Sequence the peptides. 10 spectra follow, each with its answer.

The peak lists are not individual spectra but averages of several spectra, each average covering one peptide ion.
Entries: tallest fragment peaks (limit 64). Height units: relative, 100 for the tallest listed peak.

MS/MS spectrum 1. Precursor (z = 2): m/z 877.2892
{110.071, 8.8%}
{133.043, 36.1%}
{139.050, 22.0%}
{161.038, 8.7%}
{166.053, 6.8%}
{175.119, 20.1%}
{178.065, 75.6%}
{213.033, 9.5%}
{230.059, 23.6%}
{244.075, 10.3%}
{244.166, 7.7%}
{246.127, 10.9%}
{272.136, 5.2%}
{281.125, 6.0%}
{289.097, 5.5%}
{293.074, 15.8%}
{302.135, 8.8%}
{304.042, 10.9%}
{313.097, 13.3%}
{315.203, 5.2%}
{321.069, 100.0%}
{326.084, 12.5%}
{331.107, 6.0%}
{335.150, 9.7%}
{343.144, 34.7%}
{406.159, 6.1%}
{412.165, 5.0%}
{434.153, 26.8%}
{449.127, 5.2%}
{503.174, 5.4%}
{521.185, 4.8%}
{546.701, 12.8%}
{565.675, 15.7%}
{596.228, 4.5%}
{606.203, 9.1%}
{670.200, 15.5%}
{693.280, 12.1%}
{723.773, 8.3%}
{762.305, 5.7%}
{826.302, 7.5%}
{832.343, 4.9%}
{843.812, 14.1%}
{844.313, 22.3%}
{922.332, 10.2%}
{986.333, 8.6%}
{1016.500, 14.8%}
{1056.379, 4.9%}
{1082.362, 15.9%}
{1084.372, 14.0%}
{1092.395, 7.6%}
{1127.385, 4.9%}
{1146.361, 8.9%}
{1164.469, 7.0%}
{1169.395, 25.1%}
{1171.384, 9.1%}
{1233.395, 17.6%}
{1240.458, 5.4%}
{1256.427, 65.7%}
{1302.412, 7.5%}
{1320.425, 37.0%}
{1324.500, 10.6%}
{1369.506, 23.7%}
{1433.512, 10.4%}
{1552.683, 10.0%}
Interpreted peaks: {"y1 +M[Oxidation]": 166.053, "y2 +C[Carbamidomethyl]": 326.084, "y5 +PSC[Carbamidomethyl]": 670.200, "y6 +R": 826.302, "y7 +C[Carbamidomethyl]": 986.333, "y8 +C[Carbamidomethyl]": 1146.361, "y9 +S": 1233.395, "y10 +S": 1320.425, "y11 +I": 1433.512, "b2 +C[Carbamidomethyl]C[Carbamidomethyl]": 321.069, "b3 +I": 434.153, "b4 +S": 521.185, "b8": 1084.372, "y5-CH4SO": 606.203, "y6-CH4SO": 762.305, "y7-CH4SO": 922.332, "y8-CH4SO": 1082.362, "y9-CH4SO": 1169.395, "y10-CH4SO": 1256.427, "y10-H2O": 1302.412, "y11-CH4SO": 1369.506, "b4-H2O": 503.174, "a1": 133.043, "a2": 293.074, "a3": 406.159, "a8": 1056.379}
Putative peptide: C[Carbamidomethyl]C[Carbamidomethyl]ISSC[Carbamidomethyl]C[Carbamidomethyl]RPSC[Carbamidomethyl]C[Carbamidomethyl]M[Oxidation] [very high, 99%]
Source protein: Keratin-associated protein 4-7 (KRTAP4-7, Q9BYR0); Residues the ladder does not order: P9-C11

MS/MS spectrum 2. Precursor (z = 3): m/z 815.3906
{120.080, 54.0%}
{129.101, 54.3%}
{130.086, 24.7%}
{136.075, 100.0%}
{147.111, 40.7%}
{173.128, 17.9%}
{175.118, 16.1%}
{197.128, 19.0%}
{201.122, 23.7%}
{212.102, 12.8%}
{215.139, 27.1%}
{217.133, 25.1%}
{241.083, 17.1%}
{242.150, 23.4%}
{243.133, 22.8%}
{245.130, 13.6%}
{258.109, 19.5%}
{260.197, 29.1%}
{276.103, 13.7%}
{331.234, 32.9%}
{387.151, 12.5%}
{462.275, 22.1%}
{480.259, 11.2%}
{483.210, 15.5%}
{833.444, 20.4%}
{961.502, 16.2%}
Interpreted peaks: {"y1 +K": 147.111, "y2 +L": 260.197, "y3 +A": 331.234, "y4 +M": 462.275, "y7 +EEL": 833.444, "y8 +Q": 961.502, "y1-H2O": 129.101, "y1-NH3": 130.086, "internal TL-H2O": 197.128, "internal TL": 215.139, "internal LM-CO": 217.133, "internal LQ": 242.150, "internal LE": 243.133, "internal LM": 245.130, "internal QE": 258.109, "internal M[Oxidation]Q": 276.103, "internal QEE": 387.151, "Imm-Y": 136.075}
Putative peptide: EKSDLEM[Oxidation]QYETLQEELMALK [high, 90%]
Source protein: Keratin, type I cytoskeletal 9 (KRT9, P35527); Residues the ladder does not order: E1-L12, E14-L16

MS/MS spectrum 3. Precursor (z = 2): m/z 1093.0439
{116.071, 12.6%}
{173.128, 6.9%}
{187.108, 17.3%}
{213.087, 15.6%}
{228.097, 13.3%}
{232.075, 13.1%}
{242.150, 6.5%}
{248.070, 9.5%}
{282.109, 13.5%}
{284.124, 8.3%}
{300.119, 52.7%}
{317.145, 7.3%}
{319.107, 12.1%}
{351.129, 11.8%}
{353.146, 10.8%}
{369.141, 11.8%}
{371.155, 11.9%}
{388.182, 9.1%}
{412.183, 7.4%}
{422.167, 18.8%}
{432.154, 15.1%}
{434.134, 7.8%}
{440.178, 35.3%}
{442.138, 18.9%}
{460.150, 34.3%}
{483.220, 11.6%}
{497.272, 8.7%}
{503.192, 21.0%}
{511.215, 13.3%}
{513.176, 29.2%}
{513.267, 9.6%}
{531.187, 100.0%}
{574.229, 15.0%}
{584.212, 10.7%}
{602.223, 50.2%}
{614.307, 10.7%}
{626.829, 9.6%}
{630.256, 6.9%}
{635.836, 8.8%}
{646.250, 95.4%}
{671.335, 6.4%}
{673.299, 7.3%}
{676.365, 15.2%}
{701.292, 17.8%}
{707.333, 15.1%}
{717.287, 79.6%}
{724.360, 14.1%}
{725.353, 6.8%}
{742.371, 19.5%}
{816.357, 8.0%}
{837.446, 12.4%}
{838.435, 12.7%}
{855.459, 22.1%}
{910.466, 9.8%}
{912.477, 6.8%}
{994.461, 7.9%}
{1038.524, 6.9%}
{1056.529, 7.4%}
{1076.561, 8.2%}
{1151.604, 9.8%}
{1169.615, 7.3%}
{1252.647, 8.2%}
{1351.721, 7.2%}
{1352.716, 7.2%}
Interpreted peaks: {"y1 +P": 116.071, "y2 +A": 187.108, "y6": 646.250, "y7 +A": 717.287, "y8 +V": 816.357, "b2 +QI": 242.150, "b7": 671.335, "b8 +A": 742.371, "b9 +I": 855.459, "b10 +G": 912.477, "b12 +GS": 1056.529, "b13 +I": 1169.615, "y5-H2O": 531.187, "b8-H2O": 724.360, "b8-NH3": 725.353, "b9-H2O": 837.446, "b9-NH3": 838.435, "b12-H2O": 1038.524, "b13-H2O": 1151.604, "b14-H2O": 1252.647, "b15-H2O": 1351.721, "b15-NH3": 1352.716, "internal PD": 213.087, "internal C[Carbamidomethyl]A": 232.075, "internal SC[Carbamidomethyl]": 248.070, "internal PDS-H2O": 282.109, "internal APD": 284.124, "internal PDS": 300.119, "internal SC[Carbamidomethyl]A": 319.107, "internal APDS": 371.155, "internal DSC[Carbamidomethyl]A": 434.134, "internal PDSC[Carbamidomethyl]": 460.150}
Putative peptide: QITSGPSAIGGSITVVAPDSC[Carbamidomethyl]AP [very high, 99%]
Source protein: Keratin, type II cuticular Hb5 (KRT85, P78386); Residues the ladder does not order: Q1-I2, T3-S7, G11-S12, T14-V15, P18-C21

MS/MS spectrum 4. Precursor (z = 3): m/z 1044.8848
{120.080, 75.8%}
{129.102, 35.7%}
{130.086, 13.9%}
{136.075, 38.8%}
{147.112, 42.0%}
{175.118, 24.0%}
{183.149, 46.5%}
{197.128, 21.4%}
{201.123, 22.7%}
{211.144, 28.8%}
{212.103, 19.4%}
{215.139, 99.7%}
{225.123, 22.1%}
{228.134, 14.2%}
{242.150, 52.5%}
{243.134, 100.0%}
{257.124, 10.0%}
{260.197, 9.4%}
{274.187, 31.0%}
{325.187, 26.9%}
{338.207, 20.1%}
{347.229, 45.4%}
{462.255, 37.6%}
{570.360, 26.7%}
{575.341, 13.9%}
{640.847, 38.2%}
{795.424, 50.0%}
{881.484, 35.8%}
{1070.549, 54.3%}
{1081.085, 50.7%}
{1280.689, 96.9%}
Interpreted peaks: {"y1 +K": 147.112, "y2 +L": 260.197, "y3 +S": 347.229, "y4 +D": 462.255, "y5 +I": 575.341, "y7 +GY": 795.424, "y9 +FQ": 1070.549, "y11 +PI": 1280.689, "y11 2+": 640.847, "y19 2+": 1081.085, "b2 +EL": 243.134, "y1-H2O": 129.102, "y1-NH3": 130.086, "b2-H2O": 225.123, "b3-H2O": 338.207, "a2": 215.139, "internal PI-CO": 183.149, "internal SL": 201.123, "internal PI": 211.144, "internal IN": 228.134, "internal LQ": 242.150, "internal QQ": 257.124, "internal PIN": 325.187, "Imm-F": 120.080, "Imm-Y": 136.075}
Putative peptide: ELLQQM[Oxidation]NVGTRPINLEPIFQGYIDSLK [high, 90%]
Source protein: Keratin, type II cytoskeletal 2 epidermal (KRT2, P35908); Residues the ladder does not order: E1-L2, L3-V8, G9-E16, P17-I18, F19-Q20, G21-Y22

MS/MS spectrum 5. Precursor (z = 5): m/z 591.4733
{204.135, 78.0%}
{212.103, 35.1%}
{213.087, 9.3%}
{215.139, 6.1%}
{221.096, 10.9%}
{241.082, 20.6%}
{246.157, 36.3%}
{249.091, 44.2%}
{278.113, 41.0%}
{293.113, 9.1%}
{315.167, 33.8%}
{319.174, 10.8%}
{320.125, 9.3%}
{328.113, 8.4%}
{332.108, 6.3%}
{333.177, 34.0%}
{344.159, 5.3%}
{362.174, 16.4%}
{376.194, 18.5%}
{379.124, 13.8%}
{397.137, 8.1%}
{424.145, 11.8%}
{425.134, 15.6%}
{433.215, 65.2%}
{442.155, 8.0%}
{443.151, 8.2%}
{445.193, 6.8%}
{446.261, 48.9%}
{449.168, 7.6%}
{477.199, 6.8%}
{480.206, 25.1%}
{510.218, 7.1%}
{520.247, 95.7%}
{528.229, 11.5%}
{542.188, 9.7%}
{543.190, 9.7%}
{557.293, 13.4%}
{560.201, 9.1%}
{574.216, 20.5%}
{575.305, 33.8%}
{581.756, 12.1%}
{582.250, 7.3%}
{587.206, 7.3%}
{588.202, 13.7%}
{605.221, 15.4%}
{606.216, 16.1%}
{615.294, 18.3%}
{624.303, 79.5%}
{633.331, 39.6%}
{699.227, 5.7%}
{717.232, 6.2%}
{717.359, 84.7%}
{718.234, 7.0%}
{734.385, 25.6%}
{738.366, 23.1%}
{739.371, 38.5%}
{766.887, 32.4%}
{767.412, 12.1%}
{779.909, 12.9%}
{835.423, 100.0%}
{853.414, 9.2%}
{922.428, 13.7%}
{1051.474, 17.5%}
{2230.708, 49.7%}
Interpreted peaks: {"y3 +GSR": 319.174, "y4 +G": 376.194, "y5 +G": 433.215, "y6 +S": 520.247, "y7 +I": 633.331, "y8 +T": 734.385, "y9 +T": 835.423, "y13 2+": 624.303, "y15 2+ +SV": 717.359, "y16 2+ +V": 766.887, "y13-H2O 2+": 615.294, "internal ISGG": 315.167}
Putative peptide: ESRM[Oxidation]SGEC[Carbamidomethyl]APNVSVSVSTSHTTISGGGSR [high, 90%]
Source protein: Keratin, type II cytoskeletal 1 (KRT1, P04264); Residues the ladder does not order: E1-S13, S15-V16, S17-H20, G27-R29

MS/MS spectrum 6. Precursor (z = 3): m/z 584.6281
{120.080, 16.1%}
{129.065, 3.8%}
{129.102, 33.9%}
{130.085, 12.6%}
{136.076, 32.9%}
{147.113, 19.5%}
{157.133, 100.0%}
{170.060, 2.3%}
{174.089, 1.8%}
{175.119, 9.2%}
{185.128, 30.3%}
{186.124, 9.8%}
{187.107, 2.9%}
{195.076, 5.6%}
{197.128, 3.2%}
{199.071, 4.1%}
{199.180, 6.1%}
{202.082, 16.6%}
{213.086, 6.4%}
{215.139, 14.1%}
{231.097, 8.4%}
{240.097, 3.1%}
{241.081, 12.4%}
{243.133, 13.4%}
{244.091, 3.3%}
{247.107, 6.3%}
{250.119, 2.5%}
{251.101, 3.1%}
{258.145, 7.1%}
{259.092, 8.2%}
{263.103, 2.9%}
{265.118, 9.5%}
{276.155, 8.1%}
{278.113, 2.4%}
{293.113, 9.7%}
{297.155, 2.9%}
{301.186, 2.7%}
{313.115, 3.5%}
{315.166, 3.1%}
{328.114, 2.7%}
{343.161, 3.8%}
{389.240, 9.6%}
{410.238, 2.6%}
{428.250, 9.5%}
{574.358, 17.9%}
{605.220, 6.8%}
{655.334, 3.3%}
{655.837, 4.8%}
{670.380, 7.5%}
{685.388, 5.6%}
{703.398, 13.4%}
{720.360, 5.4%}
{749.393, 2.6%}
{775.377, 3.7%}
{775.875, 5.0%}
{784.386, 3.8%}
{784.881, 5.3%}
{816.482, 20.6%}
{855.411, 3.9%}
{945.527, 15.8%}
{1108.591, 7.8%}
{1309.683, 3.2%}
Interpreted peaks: {"y2 +KE": 276.155, "y3 +I": 389.240, "y5 +GK": 574.358, "y6 +E": 703.398, "y7 +L": 816.482, "y8 +E": 945.527, "y9 +Y": 1108.591, "y11 2+ +SN": 655.334, "y13 2+ +EE": 784.386, "b2 +AL": 185.128, "y2-H2O": 258.145, "y6-H2O": 685.388, "y13-H2O 2+": 775.377, "a2": 157.133, "internal SN-CO": 174.089, "internal GK": 186.124, "internal SN": 202.082, "internal LE-CO": 215.139, "internal EE-CO": 231.097, "internal EE-H2O": 241.081, "internal LE": 243.133, "internal NY-CO": 250.119, "internal EE": 259.092, "internal YE-CO": 265.118, "internal NY": 278.113, "internal YE": 293.113, "internal EGK-H2O": 297.155, "internal EGK": 315.166, "internal LEGK": 428.250, "Imm-Y": 136.076, "y11 2+ isotope": 655.837, "y13-H2O 2+ isotope": 775.875, "y13 2+ isotope": 784.881}
Putative peptide: ALEESNYELEGKIKE [very high, 99%]
Source protein: Keratin, type I cytoskeletal 10 (KRT10, P13645); Residues the ladder does not order: A1-L2, S5-N6, G11-K12, K14-E15

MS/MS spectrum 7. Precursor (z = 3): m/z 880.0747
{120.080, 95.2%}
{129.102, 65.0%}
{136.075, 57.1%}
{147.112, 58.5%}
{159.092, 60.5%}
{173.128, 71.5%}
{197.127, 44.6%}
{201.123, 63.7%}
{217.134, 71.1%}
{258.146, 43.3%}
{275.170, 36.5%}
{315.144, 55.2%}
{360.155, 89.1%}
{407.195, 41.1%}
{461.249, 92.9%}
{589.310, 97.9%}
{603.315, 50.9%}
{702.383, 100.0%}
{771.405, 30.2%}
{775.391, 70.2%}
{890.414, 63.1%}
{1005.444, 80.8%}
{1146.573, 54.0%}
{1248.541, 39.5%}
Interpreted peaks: {"y1 +K": 147.112, "y2 +Q": 275.170, "y3 +W": 461.249, "y5 +GA": 589.310, "y6 +W": 775.391, "y7 +D": 890.414, "y8 +D": 1005.444, "y10 +DQ": 1248.541, "b3 +KDY": 407.195, "b5 +PV": 603.315, "b6 +V": 702.383, "b10": 1146.573, "y1-H2O": 129.102, "y2-NH3": 258.146, "b7-H2O": 771.405, "internal SI-CO": 173.128, "internal PV": 197.127, "internal SI": 201.123, "internal WQ": 315.144, "internal DPF": 360.155, "Imm-F": 120.080, "Imm-Y": 136.075, "Imm-W": 159.092}
Putative peptide: KDYPVVSIEDPFDQDDWGAWQK [very high, 99%]
Source protein: Alpha-enolase (ENO1, P06733); Residues the ladder does not order: K1-Y3, P4-V5, S7-D10, P11-F12, D13-Q14, G18-A19

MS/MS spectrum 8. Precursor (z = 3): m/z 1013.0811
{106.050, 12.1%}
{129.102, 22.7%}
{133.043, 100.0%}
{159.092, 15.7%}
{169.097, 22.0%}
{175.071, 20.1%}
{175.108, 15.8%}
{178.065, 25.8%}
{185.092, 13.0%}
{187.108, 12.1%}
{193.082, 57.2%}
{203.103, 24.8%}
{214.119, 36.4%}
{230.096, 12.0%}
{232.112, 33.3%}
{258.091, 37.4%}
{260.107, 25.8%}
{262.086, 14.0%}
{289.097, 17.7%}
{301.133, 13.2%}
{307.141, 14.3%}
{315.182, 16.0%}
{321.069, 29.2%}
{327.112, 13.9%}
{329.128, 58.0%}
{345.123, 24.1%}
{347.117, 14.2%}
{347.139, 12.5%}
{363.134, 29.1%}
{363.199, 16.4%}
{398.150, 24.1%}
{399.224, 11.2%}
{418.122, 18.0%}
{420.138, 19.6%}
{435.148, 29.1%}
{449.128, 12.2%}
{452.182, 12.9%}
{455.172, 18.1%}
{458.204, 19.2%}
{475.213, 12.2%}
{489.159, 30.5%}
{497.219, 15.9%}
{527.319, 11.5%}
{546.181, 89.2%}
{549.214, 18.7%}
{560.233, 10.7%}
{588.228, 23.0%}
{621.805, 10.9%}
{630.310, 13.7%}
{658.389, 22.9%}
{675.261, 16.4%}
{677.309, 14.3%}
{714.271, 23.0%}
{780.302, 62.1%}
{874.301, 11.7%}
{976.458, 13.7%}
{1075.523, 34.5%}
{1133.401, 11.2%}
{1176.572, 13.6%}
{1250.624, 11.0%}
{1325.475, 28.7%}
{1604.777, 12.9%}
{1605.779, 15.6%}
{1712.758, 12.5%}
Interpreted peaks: {"y1 +S": 106.050, "y2 +S": 193.082, "y4 +C[Carbamidomethyl]V": 452.182, "y7 +PAC[Carbamidomethyl]": 780.302, "y11": 1325.475, "b2 +TT": 203.103, "b3 +C[Carbamidomethyl]": 363.134, "b4 +W": 549.214, "b5 +K": 677.309, "b8 +PTT": 976.458, "b9 +V": 1075.523, "b10 +T": 1176.572, "b15": 1712.758, "y2-H2O": 175.071, "b2-H2O": 185.092, "b3-H2O": 345.123, "b11-H2O 2+": 630.310, "a2": 175.108, "internal PAC[Carbamidomethyl]": 329.128, "internal C[Carbamidomethyl]VS": 347.139, "internal PTTV": 399.224, "internal PC[Carbamidomethyl]C[Carbamidomethyl]": 418.122, "internal C[Carbamidomethyl]C[Carbamidomethyl]V": 420.138, "internal C[Carbamidomethyl]C[Carbamidomethyl]Q": 449.128, "internal C[Carbamidomethyl]WK": 475.213, "internal PAC[Carbamidomethyl]C[Carbamidomethyl]": 489.159, "internal PC[Carbamidomethyl]C[Carbamidomethyl]Q": 546.181, "internal PAC[Carbamidomethyl]C[Carbamidomethyl]V": 588.228, "internal PAC[Carbamidomethyl]C[Carbamidomethyl]VS": 675.261, "internal PC[Carbamidomethyl]C[Carbamidomethyl]QPA": 714.271, "Imm-C(cam)": 133.043, "Imm-W": 159.092}
Putative peptide: TTC[Carbamidomethyl]WKPTTVTTC[Carbamidomethyl]SSTPC[Carbamidomethyl]C[Carbamidomethyl]QPAC[Carbamidomethyl]C[Carbamidomethyl]VSS [high, 90%]
Source protein: Keratin-associated protein 9-2 (KRTAP9-2, Q9BYQ4); Residues the ladder does not order: P6-T8, T11-T15, P16-Q19, P20-C22, C23-V24

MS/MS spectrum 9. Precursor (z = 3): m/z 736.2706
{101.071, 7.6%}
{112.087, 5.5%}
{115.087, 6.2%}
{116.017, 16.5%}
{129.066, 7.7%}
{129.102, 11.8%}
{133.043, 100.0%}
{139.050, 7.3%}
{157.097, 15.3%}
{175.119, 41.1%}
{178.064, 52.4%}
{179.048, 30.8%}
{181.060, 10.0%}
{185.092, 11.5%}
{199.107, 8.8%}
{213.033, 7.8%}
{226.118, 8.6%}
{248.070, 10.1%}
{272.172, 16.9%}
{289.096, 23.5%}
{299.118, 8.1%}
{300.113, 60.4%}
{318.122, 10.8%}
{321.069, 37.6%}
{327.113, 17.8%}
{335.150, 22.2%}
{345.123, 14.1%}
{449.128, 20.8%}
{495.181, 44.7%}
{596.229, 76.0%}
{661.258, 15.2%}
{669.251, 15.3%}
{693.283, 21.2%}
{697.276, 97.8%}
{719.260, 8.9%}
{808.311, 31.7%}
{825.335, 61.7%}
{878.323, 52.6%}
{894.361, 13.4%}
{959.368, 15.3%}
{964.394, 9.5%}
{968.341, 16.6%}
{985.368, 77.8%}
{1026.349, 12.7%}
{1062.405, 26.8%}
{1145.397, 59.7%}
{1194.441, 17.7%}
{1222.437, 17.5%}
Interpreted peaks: {"y1 +R": 175.119, "y2 +C[Carbamidomethyl]": 335.150, "y3 +C[Carbamidomethyl]": 495.181, "y4 +T": 596.229, "y5 +T": 697.276, "y6 +Q": 825.335, "y7 +C[Carbamidomethyl]": 985.368, "y8 +C[Carbamidomethyl]": 1145.397, "b7": 878.323, "b9 +PS": 1062.405, "b10 +C[Carbamidomethyl]": 1222.437, "y2-NH3": 318.122, "y6-NH3": 808.311, "y7-NH3": 968.341, "a10": 1194.441, "internal PS-CO": 157.097, "internal PS": 185.092, "internal SC[Carbamidomethyl]": 248.070, "internal C[Carbamidomethyl]Q": 289.096, "internal C[Carbamidomethyl]C[Carbamidomethyl]": 321.069, "internal PSC[Carbamidomethyl]-H2O": 327.113, "internal PSC[Carbamidomethyl]": 345.123, "internal C[Carbamidomethyl]C[Carbamidomethyl]Q": 449.128, "Imm-Q": 101.071, "Imm-R-NH3": 112.087, "Imm-C(cam)": 133.043}
Putative peptide: GQESC[Carbamidomethyl]C[Carbamidomethyl]RPSC[Carbamidomethyl]C[Carbamidomethyl]QTTC[Carbamidomethyl]C[Carbamidomethyl]R [very high, 98%]
Source protein: Keratin-associated protein 4-3 (KRTAP4-3, Q9BYR4); Residues the ladder does not order: G1-R7, P8-S9

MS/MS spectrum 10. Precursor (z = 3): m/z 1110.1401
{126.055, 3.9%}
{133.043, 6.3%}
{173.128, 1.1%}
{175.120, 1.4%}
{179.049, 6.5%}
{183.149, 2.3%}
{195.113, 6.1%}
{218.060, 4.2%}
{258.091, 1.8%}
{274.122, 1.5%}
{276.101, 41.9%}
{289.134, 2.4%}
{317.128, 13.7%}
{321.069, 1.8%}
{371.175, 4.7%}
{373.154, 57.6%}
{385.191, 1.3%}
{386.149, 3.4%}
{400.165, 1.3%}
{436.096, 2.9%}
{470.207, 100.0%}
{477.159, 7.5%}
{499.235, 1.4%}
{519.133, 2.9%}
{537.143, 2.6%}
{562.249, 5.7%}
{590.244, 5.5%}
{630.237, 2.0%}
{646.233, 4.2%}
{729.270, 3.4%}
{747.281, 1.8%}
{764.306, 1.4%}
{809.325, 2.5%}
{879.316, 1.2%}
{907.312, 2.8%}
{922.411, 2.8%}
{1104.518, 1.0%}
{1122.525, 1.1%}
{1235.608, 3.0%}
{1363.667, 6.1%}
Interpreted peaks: {"y1 +C[Carbamidomethyl]": 179.049, "y2 +P": 276.101, "y3 +P": 373.154, "y4 +P": 470.207, "y5 +C[Carbamidomethyl]": 630.237, "b2 +C[Carbamidomethyl]G": 218.060, "b3 +V": 317.128, "b4 +C[Carbamidomethyl]": 477.159, "b5 +L": 590.244, "y2-H2O": 258.091, "a1": 133.043, "a3": 289.134, "a5": 562.249, "internal PP": 195.113, "internal C[Carbamidomethyl]L": 274.122, "internal C[Carbamidomethyl]C[Carbamidomethyl]": 321.069, "internal C[Carbamidomethyl]LP": 371.175, "internal C[Carbamidomethyl]C[Carbamidomethyl]D": 436.096, "internal QPIC[Carbamidomethyl]": 499.235, "internal C[Carbamidomethyl]C[Carbamidomethyl]DT": 537.143, "internal PIC[Carbamidomethyl]C[Carbamidomethyl]D": 646.233, "internal PIC[Carbamidomethyl]C[Carbamidomethyl]DT": 747.281}
Putative peptide: C[Carbamidomethyl]GVC[Carbamidomethyl]LPSTC[Carbamidomethyl]PHEISLLQPIC[Carbamidomethyl]C[Carbamidomethyl]DTC[Carbamidomethyl]PPPC[Carbamidomethyl] [high, 90%]
Source protein: Keratin-associated protein 3-1 (KRTAP3-1, Q9BYR8); Residues the ladder does not order: C1-G2, P6-T23

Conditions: Species of origin: Homo sapiens. Fragmentation = HCD.